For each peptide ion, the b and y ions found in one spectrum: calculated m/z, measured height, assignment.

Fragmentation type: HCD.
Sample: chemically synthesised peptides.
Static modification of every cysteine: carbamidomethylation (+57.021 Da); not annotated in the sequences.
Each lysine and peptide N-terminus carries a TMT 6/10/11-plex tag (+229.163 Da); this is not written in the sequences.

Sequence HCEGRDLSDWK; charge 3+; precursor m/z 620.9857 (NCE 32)
<peaks>
picco 367.229: 7.0 b1
picco 376.276: 11.0 y1
picco 435.216: 5.0 b5^2
picco 492.730: 15.0 b6^2
picco 527.260: 4.0 b2
picco 549.272: 3.0 b7^2
picco 562.355: 60.0 y2
picco 592.788: 3.0 b8^2
picco 603.327: 34.0 y8^2
picco 650.301: 100.0 b9^2
picco 656.302: 17.0 b3
picco 667.849: 2.0 y9^2
picco 677.382: 11.0 y3
picco 713.324: 2.0 b4
picco 743.341: 4.0 b10^2
picco 747.864: 18.0 y10^2
picco 764.414: 15.0 y4
picco 877.498: 10.0 y5
picco 984.452: 2.0 b6
picco 992.525: 5.0 y6
picco 1299.595: 3.0 b9
</peaks>

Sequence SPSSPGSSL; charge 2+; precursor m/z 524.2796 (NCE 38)
<peaks>
picco 132.102: 22.0 y1
picco 219.134: 32.0 y2
picco 317.202: 27.0 b1
picco 363.187: 2.0 y4
picco 460.240: 19.0 y5
picco 501.287: 23.0 b3
picco 588.319: 100.0 b4
picco 742.393: 25.0 b6
picco 829.425: 18.0 b7
picco 916.457: 6.0 b8
</peaks>

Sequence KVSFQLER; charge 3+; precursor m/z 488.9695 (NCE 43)
<peaks>
picco 175.119: 100.0 y1
picco 294.218: 22.0 b1^2
picco 304.162: 7.0 y2
picco 343.752: 15.0 b2^2
picco 387.268: 69.0 b3^2
picco 417.246: 9.0 y3
picco 460.802: 40.0 b4^2
picco 524.831: 54.0 b5^2
picco 545.304: 7.0 y4
picco 581.373: 5.0 b6^2
picco 587.428: 6.0 b1
picco 645.895: 6.0 b7^2
picco 686.497: 2.0 b2
picco 692.373: 9.0 y5
picco 773.529: 4.0 b3
picco 779.405: 14.0 y6
picco 878.473: 13.0 y7
picco 920.597: 3.0 b4
picco 1048.656: 2.0 b5
</peaks>

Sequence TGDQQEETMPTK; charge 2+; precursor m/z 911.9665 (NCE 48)
<peaks>
picco 331.218: 20.0 b1
picco 376.276: 38.0 y1
picco 388.239: 13.0 b2
picco 477.323: 12.0 y2
picco 503.266: 100.0 b3
picco 574.376: 41.0 y3
picco 631.325: 21.0 b4
picco 705.417: 6.0 y4
picco 759.383: 15.0 b5
picco 806.464: 1.0 y5
picco 888.426: 14.0 b6
picco 1017.469: 10.0 b7
picco 1118.516: 3.0 b8
</peaks>

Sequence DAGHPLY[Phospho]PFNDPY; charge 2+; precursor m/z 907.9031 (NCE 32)
<peaks>
picco 279.134: 100.0 y2
picco 345.197: 11.0 b1
picco 394.161: 9.0 y3
picco 410.729: 12.0 b6^2
picco 473.256: 12.0 b3
picco 532.244: 16.0 b7^2
picco 610.315: 100.0 b4
picco 654.305: 3.0 b9^2
picco 707.367: 10.0 b5
picco 711.326: 4.0 b10^2
picco 752.325: 16.0 y6
picco 768.840: 15.0 b11^2
picco 820.451: 48.0 b6
picco 995.355: 3.0 y7
picco 1063.481: 34.0 b7
picco 1307.602: 3.0 b9
picco 1421.645: 4.0 b10
picco 1536.672: 10.0 b11
</peaks>

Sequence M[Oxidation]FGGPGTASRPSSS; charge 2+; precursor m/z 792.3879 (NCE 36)
<peaks>
picco 193.082: 0.7 y2
picco 377.167: 9.6 y4
picco 377.206: 6.1 b1
picco 473.733: 1.2 y10^2
picco 524.274: 2.4 b2
picco 533.268: 2.2 y5
picco 581.295: 1.8 b3
picco 604.308: 7.1 b10^2
picco 620.300: 1.9 y6
picco 638.317: 3.3 b4
picco 691.337: 6.9 y7
picco 696.351: 0.5 b12^2
picco 739.867: 2.1 b13^2
picco 792.385: 100.0 y8
picco 849.406: 1.1 y9
picco 893.439: 1.1 b7
picco 946.459: 5.5 y10
picco 964.476: 1.4 b8
picco 1003.480: 3.9 y11
picco 1051.508: 0.8 b9
picco 1060.502: 7.2 y12
picco 1207.570: 8.2 y13
</peaks>

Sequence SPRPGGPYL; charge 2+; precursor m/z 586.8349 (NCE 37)
<peaks>
picco 132.102: 23.4 y1
picco 295.165: 21.3 y2
picco 317.202: 100.0 b1
picco 362.719: 14.9 b5^2
picco 391.230: 29.8 b6^2
picco 392.218: 40.4 y3
picco 439.756: 38.3 b7^2
picco 449.239: 14.9 y4
picco 521.288: 51.1 b8^2
picco 570.356: 34.0 b3
picco 603.314: 87.3 y6
picco 781.452: 8.5 b6
picco 856.468: 97.9 y8
picco 1041.568: 8.5 b8
</peaks>

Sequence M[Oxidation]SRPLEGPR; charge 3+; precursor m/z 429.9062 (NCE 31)
<peaks>
picco 136.589: 1.0 y2^2
picco 175.119: 41.0 y1
picco 272.172: 6.0 y2
picco 310.673: 34.0 b3^2
picco 329.193: 83.0 y3
picco 334.690: 29.0 y6^2
picco 377.206: 11.0 b1
picco 412.741: 65.0 y7^2
picco 415.741: 4.0 b5^2
picco 456.257: 81.0 y8^2
picco 458.236: 56.0 y4
picco 464.238: 6.0 b2
picco 480.263: 21.0 b6^2
picco 508.773: 34.0 b7^2
picco 557.300: 8.0 b8^2
picco 571.320: 19.0 y5
picco 668.373: 100.0 y6
picco 911.506: 2.0 y8
</peaks>

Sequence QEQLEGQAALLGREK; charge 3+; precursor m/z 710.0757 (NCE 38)
<peaks>
picco 358.229: 87.5 b1
picco 376.276: 75.0 y1
picco 487.271: 62.5 b2
picco 505.318: 37.5 y2
picco 508.327: 12.5 y7^2
picco 543.845: 12.5 y8^2
picco 615.330: 100.0 b3
picco 636.385: 87.5 y10^2
picco 700.907: 37.5 y11^2
picco 718.441: 25.0 y4
picco 728.414: 75.0 b4
picco 757.449: 37.5 y12^2
picco 812.454: 25.0 b13^2
picco 821.478: 50.0 y13^2
picco 831.525: 25.0 y5
picco 857.457: 62.5 b5
picco 876.976: 25.0 b14^2
picco 885.999: 75.0 y14^2
picco 914.478: 25.0 b6
picco 944.609: 12.5 y6
picco 1015.646: 12.5 y7
picco 1042.537: 25.0 b7
picco 1086.683: 12.5 y8
picco 1113.574: 12.5 b8
picco 1184.611: 12.5 b9
picco 1271.763: 25.0 y10
picco 1400.806: 12.5 y11
</peaks>